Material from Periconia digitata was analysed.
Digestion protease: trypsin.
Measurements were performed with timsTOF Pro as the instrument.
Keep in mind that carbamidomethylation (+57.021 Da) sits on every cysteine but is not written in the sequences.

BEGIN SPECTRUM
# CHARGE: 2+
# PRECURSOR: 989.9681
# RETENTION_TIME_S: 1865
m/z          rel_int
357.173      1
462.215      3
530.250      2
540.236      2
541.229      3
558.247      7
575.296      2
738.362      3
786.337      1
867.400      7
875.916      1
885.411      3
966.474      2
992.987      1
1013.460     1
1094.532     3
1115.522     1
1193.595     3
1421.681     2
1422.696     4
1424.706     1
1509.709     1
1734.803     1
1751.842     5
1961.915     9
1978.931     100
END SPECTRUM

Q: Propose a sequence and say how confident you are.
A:
1. IDQGGSPMVQVEYLGEEK (confidence 99%)

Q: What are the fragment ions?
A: 1978.93 = prec, 867.40 = y7, 558.25 = b6, 738.36 = y6, 885.41 = b9, 541.23 = b6-NH3, 462.22 = y4, 1094.53 = y9, 1193.60 = y10, 530.25 = a6, 575.30 = y5, 966.47 = y8, 1421.68 = y12, 540.24 = b6-H2O, 786.34 = b8, 357.17 = b3, 1013.46 = b10, 875.92 = y16^2